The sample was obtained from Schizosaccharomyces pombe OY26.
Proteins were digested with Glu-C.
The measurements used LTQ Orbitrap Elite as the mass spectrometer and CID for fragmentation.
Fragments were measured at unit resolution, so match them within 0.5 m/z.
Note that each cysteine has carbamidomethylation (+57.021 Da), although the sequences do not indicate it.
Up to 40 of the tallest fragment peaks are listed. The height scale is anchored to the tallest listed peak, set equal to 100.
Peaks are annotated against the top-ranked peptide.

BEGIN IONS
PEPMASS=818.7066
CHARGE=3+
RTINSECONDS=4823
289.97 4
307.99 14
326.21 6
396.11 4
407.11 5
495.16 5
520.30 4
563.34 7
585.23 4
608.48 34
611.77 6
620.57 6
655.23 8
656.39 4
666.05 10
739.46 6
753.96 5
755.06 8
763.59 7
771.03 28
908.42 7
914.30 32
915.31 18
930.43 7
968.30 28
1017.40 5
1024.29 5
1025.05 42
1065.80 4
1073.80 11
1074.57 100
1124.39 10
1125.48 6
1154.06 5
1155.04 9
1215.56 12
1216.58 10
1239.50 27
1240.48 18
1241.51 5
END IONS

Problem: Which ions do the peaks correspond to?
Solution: 608.48 is y11 2+, 914.30 is b8, 771.03 is y14 2+, 968.30 is b18 2+, 1239.50 is b11, 915.31 is b8 isotope, 1240.48 is b11 isotope, 307.99 is y2, 1215.56 is y11, 1073.80 is b20 2+, 1216.58 is y11 isotope, 666.05 is y12 2+, 1124.39 is b10, 655.23 is b5, 930.43 is y8, 1125.48 is b10 isotope, 753.96 is b14-H2O 2+, 407.11 is y3, 1154.06 is b21 2+, 1017.40 is y9, 289.97 is y2-H2O, 656.39 is b5 isotope, 520.30 is y4

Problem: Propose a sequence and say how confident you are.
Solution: HWSPM[Oxidation]SGDPLDPTSKPGQIVCE (0.85) or HW[Oxidation]SPMSGDPLDPTSKPGQIVCE (0.05)

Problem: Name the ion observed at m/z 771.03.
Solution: The annotation at m/z 771.03 is y14 2+, which stands for the last 14 residues (PLDPTSKPGQIVCE), charge 2+.